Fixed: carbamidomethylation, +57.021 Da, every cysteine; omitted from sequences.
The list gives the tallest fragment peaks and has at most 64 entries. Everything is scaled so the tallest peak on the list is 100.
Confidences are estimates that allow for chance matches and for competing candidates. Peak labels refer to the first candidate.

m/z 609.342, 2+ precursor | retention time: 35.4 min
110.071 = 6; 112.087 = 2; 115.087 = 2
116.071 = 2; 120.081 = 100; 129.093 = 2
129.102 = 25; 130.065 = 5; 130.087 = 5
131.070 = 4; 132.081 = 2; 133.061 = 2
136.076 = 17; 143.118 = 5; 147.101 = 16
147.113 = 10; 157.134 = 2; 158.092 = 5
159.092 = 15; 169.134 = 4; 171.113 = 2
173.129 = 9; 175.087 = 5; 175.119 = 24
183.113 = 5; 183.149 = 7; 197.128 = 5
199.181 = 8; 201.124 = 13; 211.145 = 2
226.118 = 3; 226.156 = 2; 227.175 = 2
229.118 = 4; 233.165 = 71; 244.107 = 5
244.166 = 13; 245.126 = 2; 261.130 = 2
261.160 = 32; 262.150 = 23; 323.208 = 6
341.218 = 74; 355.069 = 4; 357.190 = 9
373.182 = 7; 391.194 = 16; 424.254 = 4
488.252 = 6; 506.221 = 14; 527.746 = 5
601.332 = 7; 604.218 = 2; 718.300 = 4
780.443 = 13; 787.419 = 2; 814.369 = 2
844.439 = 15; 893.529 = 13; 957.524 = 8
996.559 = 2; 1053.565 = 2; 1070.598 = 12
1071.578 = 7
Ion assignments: 120.081 Imm-F, 129.102 y1-H2O, 130.087 y1-NH3, 143.118 int(LG-CO), 147.113 y1, 159.092 Imm-W, 171.113 int(LG), 199.181 int(LL-CO), 226.156 y2-H2O, 227.175 int(LL), 233.165 a2, 244.107 int(GW), 244.166 y2, 261.160 b2, 323.208 y3-H2O, 341.218 y3, 357.190 int(LGW), 424.254 y4-CH4SO, 488.252 y4, 601.332 y5, 780.443 y7-CH4SO, 787.419 y6, 844.439 y7, 893.529 y8-CH4SO, 957.524 y8, 1053.565 b9-H2O, 1070.598 y9, 1071.578 b9
Possible identities:
1) FLLGWLM[+15.9949]PPK (prob. 99%)
Molecular formula: C61H92N12O12S | Intensity explained: 67% | Bonds covered: 9 of 9 | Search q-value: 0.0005 | Stretches of unproven order: none

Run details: The protease here was trypsin. MS instrument: Q Exactive.